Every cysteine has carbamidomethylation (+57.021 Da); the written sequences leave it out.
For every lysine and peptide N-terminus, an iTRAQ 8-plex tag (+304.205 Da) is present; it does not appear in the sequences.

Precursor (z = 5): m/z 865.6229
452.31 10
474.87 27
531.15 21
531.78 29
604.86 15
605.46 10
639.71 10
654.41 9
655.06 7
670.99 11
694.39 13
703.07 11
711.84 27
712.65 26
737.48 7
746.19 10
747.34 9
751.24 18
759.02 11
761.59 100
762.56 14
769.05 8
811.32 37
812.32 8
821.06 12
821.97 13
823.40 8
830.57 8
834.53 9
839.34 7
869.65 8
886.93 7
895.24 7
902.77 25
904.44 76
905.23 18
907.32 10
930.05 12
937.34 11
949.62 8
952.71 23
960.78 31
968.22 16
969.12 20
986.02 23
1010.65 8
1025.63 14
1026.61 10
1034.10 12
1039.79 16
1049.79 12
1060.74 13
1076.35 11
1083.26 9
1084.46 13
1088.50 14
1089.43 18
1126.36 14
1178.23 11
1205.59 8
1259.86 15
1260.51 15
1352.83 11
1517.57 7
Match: CTEDM(+31.99)TAEELQQFFCQYGEVVDVFIPKPFR
Probability: 35%
Other candidates: none in contention
Peak assignments:
474.87	y5 2+
604.86	y7 2+
654.41	y8 2+
761.59	y10 2+
811.32	y11 2+
834.53	y4-NH3
886.93	b12 2+
904.44	y13 2+
960.78	b13 2+
1049.79	y15 2+
1060.74	y23 3+
1084.46	y24 3+
1178.23	b16 2+
1259.86	b17 2+
1352.83	b19 2+

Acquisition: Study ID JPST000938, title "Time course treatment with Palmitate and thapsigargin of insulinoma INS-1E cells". The sample was obtained from Rattus rattus. Protease for the digest: trypsin. Fragmentation by CID; spectra measured on LTQ Orbitrap Velos. Fragment masses are of low resolution, good to about 0.5 m/z.